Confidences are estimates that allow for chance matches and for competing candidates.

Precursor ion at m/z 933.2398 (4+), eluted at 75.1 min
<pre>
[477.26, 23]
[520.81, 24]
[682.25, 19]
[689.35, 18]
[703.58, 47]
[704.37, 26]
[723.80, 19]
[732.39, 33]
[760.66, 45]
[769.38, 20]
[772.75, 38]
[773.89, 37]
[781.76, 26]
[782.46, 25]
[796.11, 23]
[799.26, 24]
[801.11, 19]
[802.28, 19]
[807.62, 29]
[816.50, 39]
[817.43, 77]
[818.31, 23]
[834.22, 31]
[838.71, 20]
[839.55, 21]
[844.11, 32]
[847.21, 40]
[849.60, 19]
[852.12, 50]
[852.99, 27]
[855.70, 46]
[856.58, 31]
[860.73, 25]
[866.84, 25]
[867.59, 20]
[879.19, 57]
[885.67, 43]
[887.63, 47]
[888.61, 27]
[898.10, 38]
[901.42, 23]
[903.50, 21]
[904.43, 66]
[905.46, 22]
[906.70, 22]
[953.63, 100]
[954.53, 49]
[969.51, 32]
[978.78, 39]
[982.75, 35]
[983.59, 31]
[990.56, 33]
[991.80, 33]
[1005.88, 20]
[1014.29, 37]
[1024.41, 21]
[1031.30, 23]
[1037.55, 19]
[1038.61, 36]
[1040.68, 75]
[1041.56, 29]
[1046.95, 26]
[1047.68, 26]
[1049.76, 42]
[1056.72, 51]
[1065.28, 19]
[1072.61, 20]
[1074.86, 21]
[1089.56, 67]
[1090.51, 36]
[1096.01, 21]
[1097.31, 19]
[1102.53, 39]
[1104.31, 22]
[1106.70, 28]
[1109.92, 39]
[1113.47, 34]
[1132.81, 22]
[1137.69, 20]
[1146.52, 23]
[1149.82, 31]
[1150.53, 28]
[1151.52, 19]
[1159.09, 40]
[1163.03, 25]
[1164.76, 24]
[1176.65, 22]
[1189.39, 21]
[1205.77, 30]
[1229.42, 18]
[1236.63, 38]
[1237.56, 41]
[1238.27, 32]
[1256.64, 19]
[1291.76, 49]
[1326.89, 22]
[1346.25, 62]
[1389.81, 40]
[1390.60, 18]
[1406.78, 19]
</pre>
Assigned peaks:
953.63	y11
1040.68	y12
1256.64	y14
879.19	y19^2+
978.78	y21^2+
1014.29	y22^2+
1163.03	y25^2+
807.62	b7
1406.78	b12
760.66	b13^2+
1102.53	b20^2+
1159.09	b21^2+
839.55	y10-NH3
903.50	b8-H2O
1049.76	y23^2+ or b9
954.53	y11 M+1
1041.56	y12 M+1
Proposed sequence: TVYQMALNKLDEILAAAQQTISASESPGPGGLASLGK, 0.90
Modifications: none; Molecular formula: C162H269N43O55S; Theoretical neutral mass: 3728.9295 Da; Precursor mass error: +0.2 ppm; Intensity explained: 21%; Bond coverage: 11 of 36

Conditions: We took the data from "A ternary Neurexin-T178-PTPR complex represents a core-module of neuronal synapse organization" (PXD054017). Species in the dataset: Mus musculus and Rattus norvegicus. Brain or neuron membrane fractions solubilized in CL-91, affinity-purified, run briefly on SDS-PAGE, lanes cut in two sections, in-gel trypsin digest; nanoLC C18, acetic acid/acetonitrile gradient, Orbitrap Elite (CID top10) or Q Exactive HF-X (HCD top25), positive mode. The sample: material: brain membrane fraction; genotype: NRX3 knockout; treatment: affinity purification with anti-NRX3; method: Orbitrap Elite, CID top10. Digestion enzyme: trypsin. How were the ions fragmented? By CID. The fragment scans are low resolution (about ±0.5 m/z).